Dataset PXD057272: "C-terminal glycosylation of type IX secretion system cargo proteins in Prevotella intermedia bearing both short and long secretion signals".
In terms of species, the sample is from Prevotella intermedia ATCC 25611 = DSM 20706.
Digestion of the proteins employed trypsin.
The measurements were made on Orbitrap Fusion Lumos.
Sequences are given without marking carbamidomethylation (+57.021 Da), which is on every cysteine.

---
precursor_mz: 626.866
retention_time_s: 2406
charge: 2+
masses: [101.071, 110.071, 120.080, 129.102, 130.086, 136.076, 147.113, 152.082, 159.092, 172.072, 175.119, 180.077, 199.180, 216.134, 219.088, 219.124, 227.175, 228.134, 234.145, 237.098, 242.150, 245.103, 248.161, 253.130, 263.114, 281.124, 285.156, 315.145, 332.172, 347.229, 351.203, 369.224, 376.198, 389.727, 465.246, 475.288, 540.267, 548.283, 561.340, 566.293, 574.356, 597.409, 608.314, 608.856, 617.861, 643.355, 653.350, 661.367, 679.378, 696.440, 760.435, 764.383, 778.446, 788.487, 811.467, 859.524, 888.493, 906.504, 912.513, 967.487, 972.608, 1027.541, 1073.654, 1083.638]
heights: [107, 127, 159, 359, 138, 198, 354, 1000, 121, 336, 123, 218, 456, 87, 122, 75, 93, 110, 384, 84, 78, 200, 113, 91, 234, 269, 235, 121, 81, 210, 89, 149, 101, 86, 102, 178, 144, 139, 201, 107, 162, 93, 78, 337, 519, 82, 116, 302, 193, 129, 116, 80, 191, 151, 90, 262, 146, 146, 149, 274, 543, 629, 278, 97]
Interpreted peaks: a1 (152.082), y9 (972.608), precursor-H2O 2+ (617.861), y2 (234.145), y1-H2O (129.102), y1 (147.113), b6-H2O (661.367), y10 (1073.654), b2 (281.124), y8 (859.524), b2-H2O (263.114), b1 (180.077), y3 (347.229), b6 (679.378), b7 (778.446), y4 (475.288), y5 (574.356), y7 (788.487), b8 (906.504), b8-H2O (888.493), b5-H2O (548.283), y1-NH3 (130.086), immonium H (110.071), b7-H2O (760.435), int. VQ (228.134), b5 (566.293), immonium Q (101.071), b4 (465.246), b3-H2O (376.198), a2 (253.130), y2-H2O (216.134), b7 2+ (389.727), int. QL (242.150)
Possible identities:
1. [Acetyl]-HTLATIVQLSK (confidence 85%)
2. something else (confidence 15%)
Mods: acetylation on the N-terminus | Molecular formula: C56H97N15O17 | Explained intensity: 59% | Source protein: Elongation factor Ts (tsf, A0AAD1BI84) | Organism: Prevotella intermedia | Observed mass: 1251.717 Da | Residues the ladder does not order: none